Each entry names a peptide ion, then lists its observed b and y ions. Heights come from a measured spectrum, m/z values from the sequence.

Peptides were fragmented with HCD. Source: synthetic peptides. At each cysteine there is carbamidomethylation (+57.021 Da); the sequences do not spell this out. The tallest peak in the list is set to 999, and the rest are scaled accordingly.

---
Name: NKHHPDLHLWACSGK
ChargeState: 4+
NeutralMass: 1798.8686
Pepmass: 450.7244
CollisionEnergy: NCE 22
productMz: [147.113, 204.134, 259.135, 261.621, 291.166, 327.167, 354.660, 364.861, 365.175, 380.204, 411.202, 421.717, 426.888, 428.545, 450.567, 474.231, 479.732, 490.246, 503.910, 517.263, 519.917, 522.234, 532.921, 536.274, 546.789, 562.616, 639.828, 642.314, 675.347, 708.313, 710.843, 755.362, 821.397, 842.427]
intensity: [46, 23, 174, 12, 35, 93, 93, 105, 81, 93, 302, 23, 290, 743, 441, 163, 12, 999, 23, 256, 453, 639, 23, 151, 407, 139, 35, 476, 46, 430, 46, 12, 58, 12]
label: ["y1", "y2", "b4²⁺", "y5²⁺", "y3", "b8³⁺", "y6²⁺", "b9³⁺", "b6²⁺", "b3", "y7²⁺", "b7²⁺", "b10³⁺", "y11³⁺", "b11³⁺", "y12³⁺", "y8²⁺", "b8²⁺", "b12³⁺", "b4", "y13³⁺", "y5", "b13³⁺", "y9²⁺", "b9²⁺", "y14³⁺", "b10²⁺", "y11²⁺", "b11²⁺", "y6", "y12²⁺", "b12²⁺", "y7", "b7"]

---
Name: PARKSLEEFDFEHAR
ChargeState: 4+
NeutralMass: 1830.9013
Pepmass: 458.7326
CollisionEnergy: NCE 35
productMz: [169.097, 175.119, 192.111, 227.150, 246.156, 256.632, 270.666, 325.198, 327.208, 330.167, 383.215, 387.680, 391.730, 391.868, 453.293, 456.251, 461.214, 512.258, 525.736, 529.785, 540.325, 578.957, 587.299, 590.257, 653.409, 659.326, 660.833, 725.354, 774.353, 782.452, 911.495, 921.421, 1050.464, 1058.563, 1173.590]
intensity: [40, 430, 509, 50, 619, 60, 70, 70, 140, 340, 999, 160, 140, 20, 90, 250, 140, 420, 30, 110, 80, 50, 390, 30, 40, 230, 40, 20, 200, 40, 40, 90, 20, 10, 40]
label: ["b2", "y1", "y3²⁺", "b4²⁺", "y2", "y4²⁺", "b5²⁺", "b3", "b6²⁺", "y5²⁺", "y3", "y6²⁺", "b7²⁺", "b10³⁺", "b4", "b8²⁺", "y7²⁺", "y4", "y8²⁺", "b9²⁺", "b5", "y14³⁺", "b10²⁺", "y9²⁺", "b6", "y5", "b11²⁺", "b12²⁺", "y6", "b7", "b8", "y7", "y8", "b9", "b10"]

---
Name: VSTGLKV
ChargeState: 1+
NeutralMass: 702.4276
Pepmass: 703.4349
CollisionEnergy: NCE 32
productMz: [187.108, 246.181, 345.177, 359.265, 416.287, 458.261, 517.334, 586.356, 604.366]
intensity: [130, 999, 340, 130, 150, 350, 340, 110, 410]
label: ["b2", "y2", "b4", "y3", "y4", "b5", "y5", "b6", "y6"]